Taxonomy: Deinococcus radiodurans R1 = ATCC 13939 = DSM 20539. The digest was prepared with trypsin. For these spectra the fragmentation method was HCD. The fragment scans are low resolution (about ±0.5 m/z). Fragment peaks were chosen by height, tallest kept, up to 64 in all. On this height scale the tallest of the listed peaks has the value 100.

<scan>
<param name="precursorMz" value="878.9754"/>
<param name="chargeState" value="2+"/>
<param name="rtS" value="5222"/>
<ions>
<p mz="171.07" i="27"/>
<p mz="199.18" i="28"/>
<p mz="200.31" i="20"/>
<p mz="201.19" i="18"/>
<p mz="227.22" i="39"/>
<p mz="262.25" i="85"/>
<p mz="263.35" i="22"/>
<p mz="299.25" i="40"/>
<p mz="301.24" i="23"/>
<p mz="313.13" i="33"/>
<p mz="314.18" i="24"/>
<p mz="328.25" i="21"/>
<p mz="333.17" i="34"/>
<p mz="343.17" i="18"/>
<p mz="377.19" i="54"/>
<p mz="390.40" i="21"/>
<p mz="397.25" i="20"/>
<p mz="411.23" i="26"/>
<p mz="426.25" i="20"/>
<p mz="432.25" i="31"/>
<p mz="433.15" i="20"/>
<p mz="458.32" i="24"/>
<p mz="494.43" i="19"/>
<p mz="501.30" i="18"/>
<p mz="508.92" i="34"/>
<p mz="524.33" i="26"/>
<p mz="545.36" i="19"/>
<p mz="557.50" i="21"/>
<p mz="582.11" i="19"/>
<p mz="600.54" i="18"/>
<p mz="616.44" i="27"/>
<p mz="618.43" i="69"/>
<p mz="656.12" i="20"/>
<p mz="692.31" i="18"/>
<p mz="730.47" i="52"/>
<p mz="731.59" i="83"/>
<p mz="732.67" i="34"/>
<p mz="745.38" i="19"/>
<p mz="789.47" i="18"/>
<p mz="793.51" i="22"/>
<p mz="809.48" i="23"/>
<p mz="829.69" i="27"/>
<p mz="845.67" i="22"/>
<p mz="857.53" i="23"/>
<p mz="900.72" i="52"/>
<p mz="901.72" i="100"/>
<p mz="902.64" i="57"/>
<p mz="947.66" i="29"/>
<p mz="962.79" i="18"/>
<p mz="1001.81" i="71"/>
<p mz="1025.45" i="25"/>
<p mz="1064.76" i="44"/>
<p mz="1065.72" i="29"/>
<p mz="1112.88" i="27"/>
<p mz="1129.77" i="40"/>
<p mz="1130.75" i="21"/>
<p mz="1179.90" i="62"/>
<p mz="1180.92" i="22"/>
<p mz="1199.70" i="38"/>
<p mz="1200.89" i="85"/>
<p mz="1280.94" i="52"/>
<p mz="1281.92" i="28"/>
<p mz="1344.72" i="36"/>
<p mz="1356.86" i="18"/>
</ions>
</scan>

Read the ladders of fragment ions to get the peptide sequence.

Given a precursor m/z of 878.9754 and a charge of 2+, the neutral mass equals 1755.936 Da.

y series, C-terminal residue first, counted from water plus a proton (19.018):
y(n) 333.17: +314.15 = a gap (could be K/Q + W, in either order)
y(n) 432.25: +99.08 = V
y(n) 545.36: +113.11 = L/I
y(n) 616.44: +71.08 = A
y(n) 730.47: +114.03 = N
y(n) 829.69: +99.22 = V
y(n) 900.72: +71.03 = A
y(n) 1001.81: +101.09 = T
y(n) 1129.77: +127.96 = K/Q
y(n) 1200.89: +71.12 = A
Last y ion to whole peptide (MH+): 556.05 = residues left unassigned

The b ladder begins at 1.007 (a proton) and is read from the N-terminus:
b2 227.22: +226.21 = a gap (could be E + P, or L/I + L/I, in either order)
b(n) 557.50: +330.28 = residues left unassigned
b(n) 857.53: +300.03 = a gap (could be H + Y, or N + W, in either order)

Sequence with mass gaps: {226.21}{330.28}A(K/Q)TAVNALV{314.15}. Leu and Ile weigh the same, so both are written L.

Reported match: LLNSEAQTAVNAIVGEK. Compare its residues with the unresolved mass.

226.21 Da is LL, whose residues add up to 226.168.
330.28 Da is NSE, whose residues add up to 330.118.
314.15 Da is GEK, whose residues add up to 314.159.
The peptide's calculated mass is 1755.937 Da.

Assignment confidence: 0.99
What each peak is: 199.18 [a2]; 227.22 [b2]; 313.13 [a3]; 333.17 [y3]; 411.23 [b4-NH3]; 432.25 [y4]; 501.30 [y10++]; 545.36 [y5]; 557.50 [b5]; 600.54 [a6]; 616.44 [y6]; 730.47 [y7]; 829.69 [y8]; 857.53 [b8]; 900.72 [y9]; 1001.81 [y10]; 1129.77 [y11]; 1130.75 [y11 isotope]; 1200.89 [y12]